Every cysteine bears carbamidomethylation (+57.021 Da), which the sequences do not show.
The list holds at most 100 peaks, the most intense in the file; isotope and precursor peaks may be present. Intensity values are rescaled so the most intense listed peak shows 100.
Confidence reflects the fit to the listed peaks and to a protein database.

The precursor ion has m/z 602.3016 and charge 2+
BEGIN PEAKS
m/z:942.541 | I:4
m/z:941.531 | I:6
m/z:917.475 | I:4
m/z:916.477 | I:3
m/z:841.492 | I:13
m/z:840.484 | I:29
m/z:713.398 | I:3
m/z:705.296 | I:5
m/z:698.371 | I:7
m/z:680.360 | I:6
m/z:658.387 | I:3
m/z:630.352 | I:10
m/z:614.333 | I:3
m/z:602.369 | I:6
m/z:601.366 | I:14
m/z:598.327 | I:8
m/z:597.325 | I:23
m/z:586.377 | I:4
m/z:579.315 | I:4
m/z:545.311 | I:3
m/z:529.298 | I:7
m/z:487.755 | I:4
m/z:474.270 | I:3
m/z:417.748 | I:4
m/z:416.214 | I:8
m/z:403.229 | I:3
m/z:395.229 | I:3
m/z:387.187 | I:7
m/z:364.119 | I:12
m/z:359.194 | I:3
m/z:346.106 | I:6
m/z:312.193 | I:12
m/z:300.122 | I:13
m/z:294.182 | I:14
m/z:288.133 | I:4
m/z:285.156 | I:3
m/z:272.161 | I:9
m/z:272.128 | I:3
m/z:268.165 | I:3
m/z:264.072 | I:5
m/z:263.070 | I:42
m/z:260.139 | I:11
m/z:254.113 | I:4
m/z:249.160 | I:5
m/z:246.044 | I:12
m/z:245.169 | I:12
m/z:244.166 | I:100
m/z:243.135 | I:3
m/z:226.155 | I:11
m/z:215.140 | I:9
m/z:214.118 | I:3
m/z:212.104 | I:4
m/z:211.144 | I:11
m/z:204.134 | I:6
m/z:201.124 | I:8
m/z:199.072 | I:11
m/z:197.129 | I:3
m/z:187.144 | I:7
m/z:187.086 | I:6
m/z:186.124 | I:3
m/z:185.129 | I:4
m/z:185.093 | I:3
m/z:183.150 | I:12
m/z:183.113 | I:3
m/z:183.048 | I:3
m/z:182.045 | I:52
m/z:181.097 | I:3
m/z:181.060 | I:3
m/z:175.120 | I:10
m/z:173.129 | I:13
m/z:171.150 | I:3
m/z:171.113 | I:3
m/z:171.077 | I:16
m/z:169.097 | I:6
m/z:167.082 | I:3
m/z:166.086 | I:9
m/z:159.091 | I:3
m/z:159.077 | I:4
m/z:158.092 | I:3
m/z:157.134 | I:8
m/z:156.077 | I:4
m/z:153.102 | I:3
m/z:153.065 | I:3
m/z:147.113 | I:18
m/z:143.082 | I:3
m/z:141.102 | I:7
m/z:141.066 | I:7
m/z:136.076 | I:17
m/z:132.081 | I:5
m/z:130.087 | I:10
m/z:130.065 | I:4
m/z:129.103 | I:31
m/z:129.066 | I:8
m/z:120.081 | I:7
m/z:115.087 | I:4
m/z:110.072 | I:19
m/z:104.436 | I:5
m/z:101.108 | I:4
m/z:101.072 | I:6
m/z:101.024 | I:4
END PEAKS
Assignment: DM[+15.9949]TPLTIGDPK (0.99)
Modifications: oxidation on M2
Chemical formula: C51H86N12O19S
Theoretical neutral mass: 1202.5853 Da
Error: +2.8 ppm
Intensity explained: 48%
Protein's organism: Bordetella bronchiseptica
Measured neutral mass: 1202.589 Da
Order taken from the database: D1-M2, P4-L5
Labelled peaks:
101.11: K immonium
129.10: y1-H2O+
130.09: y1-NH3+
147.11: y1+
199.07: b2-CH4SO+
226.16: y2-H2O+
244.17: y2+
245.17: y2+ isotope
263.07: b2+
264.07: b2+ isotope
272.16: int TIG
294.18: int TPL-H2O
300.12: b3-CH4SO+
312.19: int TPL
346.11: b3-H2O+
359.19: y3+
364.12: b3+
387.19: int TIGD
416.21: y4+
529.30: y5+
597.33: int PLTIGD
598.33: int PLTIGD isotope
630.35: y6+
840.48: y8+
841.49: y8+ isotope
941.53: y9+
942.54: y9+ isotope

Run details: The sample under study is from Bordetella bronchiseptica. Conditions of this sample: material: cells; medium: Stainer-Scholte medium. The peptides result from digestion with trypsin. MS used: Q Exactive.